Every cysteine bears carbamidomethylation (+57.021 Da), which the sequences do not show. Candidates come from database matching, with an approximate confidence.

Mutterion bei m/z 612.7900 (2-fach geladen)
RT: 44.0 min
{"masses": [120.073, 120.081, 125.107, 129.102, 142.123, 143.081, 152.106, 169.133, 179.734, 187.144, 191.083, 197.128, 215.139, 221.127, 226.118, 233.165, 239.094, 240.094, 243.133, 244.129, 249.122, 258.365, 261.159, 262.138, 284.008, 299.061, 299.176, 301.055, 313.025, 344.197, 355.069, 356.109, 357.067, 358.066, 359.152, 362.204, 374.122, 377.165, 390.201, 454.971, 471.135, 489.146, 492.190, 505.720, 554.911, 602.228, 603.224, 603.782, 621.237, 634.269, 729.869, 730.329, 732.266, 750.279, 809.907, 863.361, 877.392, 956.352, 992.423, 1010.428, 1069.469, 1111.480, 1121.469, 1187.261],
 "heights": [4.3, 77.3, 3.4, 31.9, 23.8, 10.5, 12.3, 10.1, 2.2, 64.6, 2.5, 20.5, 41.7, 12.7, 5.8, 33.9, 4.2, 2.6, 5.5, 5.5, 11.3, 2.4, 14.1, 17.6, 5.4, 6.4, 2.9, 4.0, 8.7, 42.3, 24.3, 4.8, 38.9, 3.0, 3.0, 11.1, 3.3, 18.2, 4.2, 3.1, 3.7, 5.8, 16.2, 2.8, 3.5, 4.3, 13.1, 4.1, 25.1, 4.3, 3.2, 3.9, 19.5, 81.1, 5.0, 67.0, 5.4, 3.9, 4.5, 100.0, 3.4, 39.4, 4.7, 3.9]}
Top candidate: LTFLEEDDKD
Match confidence: 90%
Mods: none
Protein match: Dipeptidyl peptidase 3 (DPP3, Q9NY33)
Residues: 424-433
Fragment assignments: 262.138 y2; 377.165 y3; 492.190 y4; 621.237 y5; 750.279 y6; 863.361 y7; 1010.428 y8; 505.720 y8^2+; 1111.480 y9; 215.139 b2; 362.204 b3; 244.129 y2-18; 359.152 y3-18; 603.224 y5-18; 732.266 y6-18; 992.423 y8-18; 197.128 b2-18; 344.197 b3-18; 187.144 a2; 603.782 precursor-18^2+; 221.127 internal TF-28; 233.165 internal FL-28; 243.133 internal LE; 249.122 internal TF; 261.159 internal FL; 390.201 internal FLE; 489.146 internal EEDD; 120.081 imm F

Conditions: Sample source (organism): Homo sapiens. The technique used to fragment the peptides was HCD.